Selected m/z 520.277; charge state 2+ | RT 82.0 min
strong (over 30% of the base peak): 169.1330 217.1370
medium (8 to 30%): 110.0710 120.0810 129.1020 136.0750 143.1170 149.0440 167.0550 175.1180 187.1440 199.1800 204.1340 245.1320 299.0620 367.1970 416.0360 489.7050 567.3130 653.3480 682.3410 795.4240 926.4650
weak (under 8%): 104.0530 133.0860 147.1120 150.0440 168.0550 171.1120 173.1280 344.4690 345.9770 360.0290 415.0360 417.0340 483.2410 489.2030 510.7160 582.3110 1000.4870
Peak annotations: y1 (147.1120), y2 (204.1340), y3 (367.1970), y5 (567.3130), y6 (682.3410), y7 (795.4240), y8 (926.4650), b2 (245.1320), y1-H2O (129.1020), a2 (217.1370), M immonium (104.0530), Y immonium (136.0750)
Call: LMLN[Deamidated]SLYGK (confident)
Modified residues: deamidation on N4
Elemental formula: C47H78N10O14S
Neutral mass: 1038.539 Da

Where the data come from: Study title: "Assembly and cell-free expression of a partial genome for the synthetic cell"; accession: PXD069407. Conditions of this sample: material: cell-free expression reaction (PURE system); time: 16 h at 37 °C; extract: tryptic digest. Peptides were generated by digestion with trypsin. Instrument used: Q Exactive.